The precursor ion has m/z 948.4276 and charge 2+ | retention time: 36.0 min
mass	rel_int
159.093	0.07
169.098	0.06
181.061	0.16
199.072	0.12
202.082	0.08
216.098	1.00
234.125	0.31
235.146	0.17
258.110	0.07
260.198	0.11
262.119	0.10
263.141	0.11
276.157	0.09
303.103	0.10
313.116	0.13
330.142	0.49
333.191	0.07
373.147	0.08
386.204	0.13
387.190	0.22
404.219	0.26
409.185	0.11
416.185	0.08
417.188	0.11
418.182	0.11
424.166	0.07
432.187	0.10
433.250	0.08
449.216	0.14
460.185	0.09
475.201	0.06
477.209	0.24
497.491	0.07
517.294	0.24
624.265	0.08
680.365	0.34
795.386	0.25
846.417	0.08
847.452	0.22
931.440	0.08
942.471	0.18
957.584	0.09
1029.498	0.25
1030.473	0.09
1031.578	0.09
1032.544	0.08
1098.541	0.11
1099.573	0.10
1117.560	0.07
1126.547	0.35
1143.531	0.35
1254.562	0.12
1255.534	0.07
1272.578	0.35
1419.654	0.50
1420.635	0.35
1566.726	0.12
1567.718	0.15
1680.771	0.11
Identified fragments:
b2-NH3+ 199.07
int(NS) 202.08
b2+ 216.10
int(NF-CO) 234.13
int(QE) 258.11
int(NF) 262.12
y2+ 276.16
b3-NH3+ 313.12
b3+ 330.14
y3-H2O+ 386.20
y3-NH3+ 387.19
y3+ 404.22
a4+ 449.22
b4-NH3+ 460.19
b4+ 477.21
y4+ 517.29
b5+ 624.27
y5+ 680.37
y6+ 795.39
y7+ 942.47
y8+ 1029.50
y9+ 1143.53
y10-H2O+ 1254.56
y10-NH3+ 1255.53
y10+ 1272.58
y11+ 1419.65
y12+ 1566.73
y12+ 13C 1567.72
y13+ 1680.77
Sequence: SQNFFENSFDYLQEK, probability 0.99
PTMs: none | Chemical formula: C86H118N20O29 | Precursor mass error: +1.7 ppm | Matched intensity: 66% | Cleavages seen: 12 of 14 | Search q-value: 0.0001 | Measured neutral mass: 1894.841 Da | Residues whose order the peaks leave open: S1-Q2, E14-K15

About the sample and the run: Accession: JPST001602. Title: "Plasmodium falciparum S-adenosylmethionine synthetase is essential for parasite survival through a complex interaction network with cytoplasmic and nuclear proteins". The sample: organism: Plasmodium falciparum; strain: NF54; extract: streptavidin pull-down of biotinylated proteins; method: nanoLC-MS/MS Orbitrap Exploris 480 DDA positive mode. Enzymatic digestion was performed using trypsin. The fragments were produced by HCD.